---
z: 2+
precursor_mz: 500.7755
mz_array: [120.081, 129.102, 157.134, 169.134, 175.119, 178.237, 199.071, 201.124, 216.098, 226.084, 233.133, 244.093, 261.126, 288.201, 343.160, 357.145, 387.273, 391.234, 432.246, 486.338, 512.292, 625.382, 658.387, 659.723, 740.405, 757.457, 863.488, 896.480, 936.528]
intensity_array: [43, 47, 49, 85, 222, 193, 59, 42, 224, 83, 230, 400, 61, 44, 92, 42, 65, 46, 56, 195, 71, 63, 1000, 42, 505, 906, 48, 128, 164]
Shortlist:
- NEVGDVVLR | very strong
Mods: none
Elemental formula: C42H73N13O15
Calculated monoisotopic mass: 999.5349 Da
Organism: Trichoplusia ni
Observed mass: 999.536 Da
Peaks accounted for:
175.119 y1
216.098 a2
226.084 b2-H2O
244.093 b2
288.201 y2
343.160 b3
387.273 y3
486.338 y4
658.387 y6
757.457 y7

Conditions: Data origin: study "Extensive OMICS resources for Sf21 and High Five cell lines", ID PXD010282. Species listed for the study: Spodoptera frugiperda and Trichoplusia ni. The sample: strain: High Five; material: cells; extract: tryptic peptides, high pH reversed-phase prefractionated; method: MaxQuant Andromeda peak list, HCD FTMS. enzyme=trypsin. Peaks come from MaxQuant's processed lists, in which most multiply charged fragments are given as 1+.